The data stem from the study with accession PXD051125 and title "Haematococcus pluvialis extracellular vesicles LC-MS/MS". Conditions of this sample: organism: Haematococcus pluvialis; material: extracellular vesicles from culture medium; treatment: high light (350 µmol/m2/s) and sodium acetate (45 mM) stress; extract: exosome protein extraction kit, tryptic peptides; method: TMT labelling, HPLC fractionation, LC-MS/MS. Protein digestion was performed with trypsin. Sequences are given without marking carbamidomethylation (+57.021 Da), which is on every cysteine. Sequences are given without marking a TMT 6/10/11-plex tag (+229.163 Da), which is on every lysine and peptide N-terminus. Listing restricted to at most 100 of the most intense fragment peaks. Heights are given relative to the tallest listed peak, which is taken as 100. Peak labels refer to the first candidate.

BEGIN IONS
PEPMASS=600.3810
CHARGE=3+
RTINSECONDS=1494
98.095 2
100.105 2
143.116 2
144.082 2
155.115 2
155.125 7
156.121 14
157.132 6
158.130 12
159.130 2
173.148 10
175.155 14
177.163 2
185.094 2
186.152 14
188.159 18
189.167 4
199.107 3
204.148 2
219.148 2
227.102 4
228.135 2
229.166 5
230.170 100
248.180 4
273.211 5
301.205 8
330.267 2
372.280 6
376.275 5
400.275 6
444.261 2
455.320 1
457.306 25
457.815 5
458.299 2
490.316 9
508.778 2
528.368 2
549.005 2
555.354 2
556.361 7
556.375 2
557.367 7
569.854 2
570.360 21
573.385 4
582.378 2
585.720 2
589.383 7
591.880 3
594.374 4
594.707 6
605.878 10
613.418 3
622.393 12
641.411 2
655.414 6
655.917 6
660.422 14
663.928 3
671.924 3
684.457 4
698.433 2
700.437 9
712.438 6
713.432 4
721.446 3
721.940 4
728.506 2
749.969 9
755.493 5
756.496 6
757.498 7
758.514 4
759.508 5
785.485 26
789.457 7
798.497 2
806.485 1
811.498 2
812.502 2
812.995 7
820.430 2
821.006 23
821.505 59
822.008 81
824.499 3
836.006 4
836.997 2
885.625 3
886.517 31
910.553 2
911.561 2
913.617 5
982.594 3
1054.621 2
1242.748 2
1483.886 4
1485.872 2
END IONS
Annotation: y1 376.275; y2 490.316; y3 589.383; y4 660.422; y5 789.457; y6 886.517; y7^2 622.393; y8^2 671.924; y9^2 700.437; y10^2 749.969; b1 301.205; b2 400.275; b4 556.361; b5 913.617; b7^2 570.360; b8^2 605.878; b9^2 655.414; b10^2 712.438; a1 273.211; a2 372.280; a4 528.368; a5 885.625; precursor-18^3 594.374; precursor-17^3 594.707; internal VGVK 613.418; intact tag 230.170; b9^2+i 655.917
Possible identities:
1. AVGVKPEAVNK [0.99]
PTMs: only the fixed ones; Mass error: -4.1 ppm; Explained intensity: 39%; Bond coverage: 10 of 10; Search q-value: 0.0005